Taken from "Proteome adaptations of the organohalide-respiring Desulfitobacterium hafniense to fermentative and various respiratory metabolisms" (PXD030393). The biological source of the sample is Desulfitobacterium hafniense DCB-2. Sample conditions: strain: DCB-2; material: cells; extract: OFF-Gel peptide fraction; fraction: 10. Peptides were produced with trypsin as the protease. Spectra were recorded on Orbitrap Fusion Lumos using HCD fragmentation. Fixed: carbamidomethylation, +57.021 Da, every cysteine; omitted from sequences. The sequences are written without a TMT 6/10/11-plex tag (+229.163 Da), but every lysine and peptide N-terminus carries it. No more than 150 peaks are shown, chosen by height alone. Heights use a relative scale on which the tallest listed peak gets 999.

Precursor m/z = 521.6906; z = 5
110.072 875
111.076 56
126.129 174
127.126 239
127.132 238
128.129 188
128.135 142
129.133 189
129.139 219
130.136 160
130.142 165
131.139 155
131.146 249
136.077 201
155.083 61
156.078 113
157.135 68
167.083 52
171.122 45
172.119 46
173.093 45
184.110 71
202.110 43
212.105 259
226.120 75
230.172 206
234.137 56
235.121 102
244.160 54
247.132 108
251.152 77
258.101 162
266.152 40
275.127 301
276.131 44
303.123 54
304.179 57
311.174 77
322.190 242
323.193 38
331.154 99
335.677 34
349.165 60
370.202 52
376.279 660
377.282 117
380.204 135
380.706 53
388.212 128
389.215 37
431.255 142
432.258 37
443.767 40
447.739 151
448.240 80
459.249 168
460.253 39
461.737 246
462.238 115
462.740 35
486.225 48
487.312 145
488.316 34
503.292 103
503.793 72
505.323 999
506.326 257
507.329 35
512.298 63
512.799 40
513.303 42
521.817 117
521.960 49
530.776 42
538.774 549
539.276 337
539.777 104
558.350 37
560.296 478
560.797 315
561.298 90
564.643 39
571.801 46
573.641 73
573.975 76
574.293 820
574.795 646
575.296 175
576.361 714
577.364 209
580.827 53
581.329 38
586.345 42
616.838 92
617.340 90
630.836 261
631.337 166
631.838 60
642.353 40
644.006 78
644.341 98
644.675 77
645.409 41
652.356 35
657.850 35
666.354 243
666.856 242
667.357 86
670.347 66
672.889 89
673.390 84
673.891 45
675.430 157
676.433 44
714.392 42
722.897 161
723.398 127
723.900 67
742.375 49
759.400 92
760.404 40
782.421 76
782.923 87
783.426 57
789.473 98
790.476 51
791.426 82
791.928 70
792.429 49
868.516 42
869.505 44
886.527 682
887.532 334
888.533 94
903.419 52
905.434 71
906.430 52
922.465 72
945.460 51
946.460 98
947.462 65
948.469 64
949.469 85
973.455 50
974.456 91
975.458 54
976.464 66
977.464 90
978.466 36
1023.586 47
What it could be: unknown
Measured neutral mass: 2603.417 Da